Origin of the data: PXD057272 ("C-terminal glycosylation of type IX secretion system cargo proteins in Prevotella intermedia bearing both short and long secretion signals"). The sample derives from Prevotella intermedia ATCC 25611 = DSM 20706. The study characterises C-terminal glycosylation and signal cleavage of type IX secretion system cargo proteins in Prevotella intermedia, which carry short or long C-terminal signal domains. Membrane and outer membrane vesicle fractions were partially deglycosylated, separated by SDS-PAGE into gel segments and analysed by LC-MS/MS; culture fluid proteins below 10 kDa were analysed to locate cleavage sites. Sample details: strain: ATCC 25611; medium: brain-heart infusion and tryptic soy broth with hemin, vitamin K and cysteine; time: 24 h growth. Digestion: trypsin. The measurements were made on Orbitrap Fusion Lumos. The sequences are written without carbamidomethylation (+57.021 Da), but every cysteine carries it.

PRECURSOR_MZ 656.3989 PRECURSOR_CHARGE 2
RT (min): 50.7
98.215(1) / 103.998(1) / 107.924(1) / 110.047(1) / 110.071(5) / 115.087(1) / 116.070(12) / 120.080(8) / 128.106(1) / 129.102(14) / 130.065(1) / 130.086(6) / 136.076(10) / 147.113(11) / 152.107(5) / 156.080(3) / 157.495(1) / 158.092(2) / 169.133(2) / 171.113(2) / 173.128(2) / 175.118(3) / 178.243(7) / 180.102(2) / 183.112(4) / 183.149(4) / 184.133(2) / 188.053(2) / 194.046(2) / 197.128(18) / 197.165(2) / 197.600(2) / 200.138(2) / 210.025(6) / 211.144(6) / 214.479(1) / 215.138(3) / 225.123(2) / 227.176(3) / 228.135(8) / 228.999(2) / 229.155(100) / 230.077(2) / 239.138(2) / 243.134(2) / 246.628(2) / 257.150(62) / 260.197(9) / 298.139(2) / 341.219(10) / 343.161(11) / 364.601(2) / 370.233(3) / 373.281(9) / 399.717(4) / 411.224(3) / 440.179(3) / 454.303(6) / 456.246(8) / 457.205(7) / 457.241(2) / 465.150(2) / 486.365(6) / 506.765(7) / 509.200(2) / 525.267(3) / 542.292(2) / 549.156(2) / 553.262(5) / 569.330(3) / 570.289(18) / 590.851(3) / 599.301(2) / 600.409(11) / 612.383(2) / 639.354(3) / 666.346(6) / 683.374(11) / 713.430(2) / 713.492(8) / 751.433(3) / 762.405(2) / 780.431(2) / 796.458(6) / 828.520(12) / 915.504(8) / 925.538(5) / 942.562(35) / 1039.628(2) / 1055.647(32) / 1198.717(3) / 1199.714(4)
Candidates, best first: {"LE[Methyl]INDINILLK": 0.90}
Modifications: methylation on E2
Theoretical neutral mass: 1310.7810 Da
Precursor error: +1.7 ppm
Share of listed intensity explained: 61%
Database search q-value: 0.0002
Residues the ladder does not order: L1-E2
Peak identities:
ion	m/z
y1-H2O	129.102
y1-NH3	130.086
y1	147.113
int. IN-CO	200.138
int. IL	227.176
int. IN	228.135
a2	229.155
int. ND	230.077
b2-H2O	239.138
b2	257.150
y2	260.197
int. INI	341.219
int. IND	343.161
b3	370.233
y3	373.281
int. INIL	454.303
int. INDI	456.246
int. NDIN	457.205
y4	486.365
y10-H2O^2	590.851
b5	599.301
y5	600.409
y6	713.492
y7	828.520
y8-NH3	925.538
y8	942.562
y9	1055.647